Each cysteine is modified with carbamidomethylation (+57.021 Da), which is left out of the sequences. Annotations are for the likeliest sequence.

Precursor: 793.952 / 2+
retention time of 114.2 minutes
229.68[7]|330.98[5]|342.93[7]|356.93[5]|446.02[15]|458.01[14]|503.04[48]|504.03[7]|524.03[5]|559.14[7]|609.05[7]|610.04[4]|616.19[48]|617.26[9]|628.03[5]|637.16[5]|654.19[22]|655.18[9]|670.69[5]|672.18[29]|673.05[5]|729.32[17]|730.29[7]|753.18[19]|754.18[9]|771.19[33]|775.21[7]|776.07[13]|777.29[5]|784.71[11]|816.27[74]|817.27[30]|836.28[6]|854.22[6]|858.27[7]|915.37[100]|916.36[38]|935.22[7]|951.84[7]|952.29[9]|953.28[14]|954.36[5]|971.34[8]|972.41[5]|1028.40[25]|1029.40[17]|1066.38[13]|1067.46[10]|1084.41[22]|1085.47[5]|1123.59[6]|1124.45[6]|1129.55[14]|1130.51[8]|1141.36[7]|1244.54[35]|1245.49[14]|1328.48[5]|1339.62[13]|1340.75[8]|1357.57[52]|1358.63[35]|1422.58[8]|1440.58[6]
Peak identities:
330.98,y3
342.93,b3
446.02,y4
458.01,b4
503.04,y5
504.03,y5+i
559.14,b5
616.19,y6
617.26,y6+i
654.19,b6-H2O
672.18,b6
673.05,b6+i
729.32,y7
730.29,y7+i
753.18,b7-H2O
771.19,b7
784.71,parent-H2O^2
816.27,y8
817.27,y8+i
858.27,b8
915.37,y9
916.36,y9+i
953.28,b9-H2O
971.34,b9
972.41,b9+i
1028.40,y10
1029.40,y10+i
1066.38,b10-H2O
1067.46,b10-H2O+i
1084.41,b10
1085.47,b10+i
1124.45,b11-NH3
1129.55,y11
1130.51,y11+i
1141.36,b11
1244.54,y12
1245.49,y12+i
1339.62,y13-H2O
1340.75,y13-H2O+i
1357.57,y13
1358.63,y13+i
1422.58,b14-H2O
1440.58,b14
Assignment: TQIDTIVSILGDALK 99%
Chemical formula: C70H123N17O24
Cleavages seen: 12 of 14
Neutral mass: 1585.889 Da

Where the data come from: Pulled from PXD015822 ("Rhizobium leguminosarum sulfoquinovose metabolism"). The biological source of the sample is Rhizobium cf. leguminosarum. Recorded for this sample: material: whole cell lysate; treatment: sulfoquinovose. The proteins underwent trypsin digestion. How were the spectra acquired? On LTQ Orbitrap Elite, using CID. Fragments were measured at unit resolution, so match them within 0.5 m/z.